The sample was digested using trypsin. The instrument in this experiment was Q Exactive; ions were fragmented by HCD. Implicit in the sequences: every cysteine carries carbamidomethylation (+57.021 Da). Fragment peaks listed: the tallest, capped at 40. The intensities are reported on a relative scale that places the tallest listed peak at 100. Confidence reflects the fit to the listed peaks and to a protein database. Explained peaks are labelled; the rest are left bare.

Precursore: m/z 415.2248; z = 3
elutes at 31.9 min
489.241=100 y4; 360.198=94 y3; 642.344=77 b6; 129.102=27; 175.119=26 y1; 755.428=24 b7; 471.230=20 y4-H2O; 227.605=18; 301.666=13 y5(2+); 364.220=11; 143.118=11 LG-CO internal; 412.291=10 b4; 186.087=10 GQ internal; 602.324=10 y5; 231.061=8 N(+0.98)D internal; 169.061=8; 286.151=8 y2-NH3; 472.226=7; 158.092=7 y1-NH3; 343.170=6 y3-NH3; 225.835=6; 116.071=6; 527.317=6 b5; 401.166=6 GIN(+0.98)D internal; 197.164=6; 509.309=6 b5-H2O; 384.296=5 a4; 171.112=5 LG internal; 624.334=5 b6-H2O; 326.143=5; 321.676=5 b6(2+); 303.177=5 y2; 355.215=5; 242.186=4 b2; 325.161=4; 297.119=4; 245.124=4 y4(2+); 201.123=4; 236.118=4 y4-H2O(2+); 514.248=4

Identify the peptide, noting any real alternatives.
1) KLGIN(+0.98)DIEGQR | 99%

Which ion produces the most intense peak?
What appears at m/z 489.241 is y4, namely the last 4 residues (EGQR), charge 1+.

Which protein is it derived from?
AT-rich interactive domain-containing protein 2 (ARID2, Q68CP9), residues 275 to 285.